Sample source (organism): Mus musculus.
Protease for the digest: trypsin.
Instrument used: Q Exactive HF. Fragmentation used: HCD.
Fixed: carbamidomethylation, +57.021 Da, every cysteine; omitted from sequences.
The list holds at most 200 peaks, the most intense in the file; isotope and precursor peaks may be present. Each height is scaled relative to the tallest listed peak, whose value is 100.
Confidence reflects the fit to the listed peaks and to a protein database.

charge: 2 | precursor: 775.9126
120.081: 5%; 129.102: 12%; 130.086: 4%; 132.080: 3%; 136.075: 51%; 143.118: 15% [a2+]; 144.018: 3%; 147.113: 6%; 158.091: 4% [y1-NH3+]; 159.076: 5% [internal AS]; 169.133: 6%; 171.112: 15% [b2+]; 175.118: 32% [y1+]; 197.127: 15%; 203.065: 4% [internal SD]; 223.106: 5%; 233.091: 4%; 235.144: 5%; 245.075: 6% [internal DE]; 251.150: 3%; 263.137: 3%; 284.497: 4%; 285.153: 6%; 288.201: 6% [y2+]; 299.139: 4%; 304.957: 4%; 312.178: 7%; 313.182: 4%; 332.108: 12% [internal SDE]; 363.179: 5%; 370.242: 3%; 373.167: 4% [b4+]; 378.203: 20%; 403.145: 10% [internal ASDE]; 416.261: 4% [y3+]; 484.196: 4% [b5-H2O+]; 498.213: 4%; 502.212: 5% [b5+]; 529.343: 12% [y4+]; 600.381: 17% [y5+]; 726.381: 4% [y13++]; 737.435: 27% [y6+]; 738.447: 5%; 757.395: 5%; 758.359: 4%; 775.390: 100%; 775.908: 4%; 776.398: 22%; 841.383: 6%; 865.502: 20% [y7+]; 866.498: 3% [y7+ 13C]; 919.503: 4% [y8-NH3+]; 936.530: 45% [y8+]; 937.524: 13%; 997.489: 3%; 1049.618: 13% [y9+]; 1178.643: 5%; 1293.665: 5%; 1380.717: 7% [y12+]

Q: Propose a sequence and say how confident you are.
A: VASDEIAQHALQLR
Match confidence: confident

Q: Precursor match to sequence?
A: Calc. m/z 775.9179, error -6.8 ppm.

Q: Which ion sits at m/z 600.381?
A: The identity of the m/z 600.381 peak is y5+: the last 5 residues (ALQLR), charge 1+.